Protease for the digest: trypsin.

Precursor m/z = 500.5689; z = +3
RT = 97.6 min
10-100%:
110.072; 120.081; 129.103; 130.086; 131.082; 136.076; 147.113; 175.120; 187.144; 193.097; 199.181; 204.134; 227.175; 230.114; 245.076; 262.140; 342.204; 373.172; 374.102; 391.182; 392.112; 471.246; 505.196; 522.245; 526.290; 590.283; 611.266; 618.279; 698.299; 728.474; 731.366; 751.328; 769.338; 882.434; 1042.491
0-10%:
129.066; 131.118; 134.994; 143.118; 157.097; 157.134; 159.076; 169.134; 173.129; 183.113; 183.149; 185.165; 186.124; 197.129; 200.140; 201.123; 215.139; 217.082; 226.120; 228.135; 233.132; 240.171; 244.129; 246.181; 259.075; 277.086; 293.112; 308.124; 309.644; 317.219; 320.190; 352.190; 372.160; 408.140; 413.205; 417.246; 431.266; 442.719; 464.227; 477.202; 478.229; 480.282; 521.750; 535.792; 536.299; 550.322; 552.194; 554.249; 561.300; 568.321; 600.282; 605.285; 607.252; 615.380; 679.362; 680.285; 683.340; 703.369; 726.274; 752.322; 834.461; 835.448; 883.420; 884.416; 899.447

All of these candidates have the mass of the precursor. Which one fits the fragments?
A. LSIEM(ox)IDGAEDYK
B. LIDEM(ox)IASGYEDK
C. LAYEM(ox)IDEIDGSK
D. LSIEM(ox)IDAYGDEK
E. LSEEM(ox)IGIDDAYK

Option B: LIDEM(ox)IASGYEDK. Totals of matched b and y ions: 5 for A, 12 for B, 1 for C, 6 for D and 3 for E.

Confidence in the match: secure
Assignments: 129.103 y1-H2O; 130.086 y1-NH3; 131.082 internal AS-CO; 136.076 Imm-Y; 147.113 y1; 159.076 internal AS; 199.181 a2; 217.082 internal DE-CO; 227.175 b2; 244.129 y2-H2O; 245.076 internal DE; 259.075 internal EM(ox)-H2O; 262.140 y2; 277.086 internal EM(ox); 293.112 internal YE; 308.124 internal SGY; 342.204 b3; 373.172 y3-H2O; 374.102 internal DEM(ox)-H2O; 391.182 y3; 392.112 internal DEM(ox); 408.140 internal YED; 471.246 b4; 505.196 internal IDEM(ox); 554.249 y4; 590.283 a5; 611.266 y5; 618.279 b5; 680.285 y6-H2O; 698.299 y6; 703.369 a6; 731.366 b6; 751.328 y7-H2O; 769.338 y7